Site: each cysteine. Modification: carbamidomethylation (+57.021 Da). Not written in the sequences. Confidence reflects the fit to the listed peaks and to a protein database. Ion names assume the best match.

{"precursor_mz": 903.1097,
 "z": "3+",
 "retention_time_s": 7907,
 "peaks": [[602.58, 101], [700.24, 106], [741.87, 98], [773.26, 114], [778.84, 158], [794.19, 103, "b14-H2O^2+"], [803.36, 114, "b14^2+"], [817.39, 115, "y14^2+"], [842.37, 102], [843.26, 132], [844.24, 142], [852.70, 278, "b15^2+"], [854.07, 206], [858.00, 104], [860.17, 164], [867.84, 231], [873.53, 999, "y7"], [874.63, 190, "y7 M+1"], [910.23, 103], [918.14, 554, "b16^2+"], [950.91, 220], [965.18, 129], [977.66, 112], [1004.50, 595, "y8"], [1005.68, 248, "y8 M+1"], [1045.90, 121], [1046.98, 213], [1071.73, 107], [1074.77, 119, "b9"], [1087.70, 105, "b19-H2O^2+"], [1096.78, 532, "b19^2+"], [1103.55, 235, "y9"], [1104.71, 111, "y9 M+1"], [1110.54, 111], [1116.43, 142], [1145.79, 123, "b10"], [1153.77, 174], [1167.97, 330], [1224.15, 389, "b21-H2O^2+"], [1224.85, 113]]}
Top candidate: DIIRNEVAYAGWSEVMPFILCSH
Match confidence: 0.90
PTMs: only the fixed ones | Molecular formula: C122H183N31O35S2 | Calculated mass: 2706.2934 Da | Mass error: +5.1 ppm | From protein: Phenylalanine--tRNA ligase beta subunit (frs1, O42849) | Taxon: Schizosaccharomyces pombe | Order not fixed by the main ion series: D1-Y9, G11-E14, P17-I19, L20-H23

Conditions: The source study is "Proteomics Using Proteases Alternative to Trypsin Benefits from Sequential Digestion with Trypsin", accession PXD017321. The sample was obtained from Schizosaccharomyces pombe OY26. Sample conditions: strain: oy26; material: whole cell lysate; extract: in-gel digest with AspN. The protease here was Asp-N. Which instrument and fragmentation? LTQ Orbitrap Elite and CID. Fragments were measured at unit resolution, so match them within 0.5 m/z.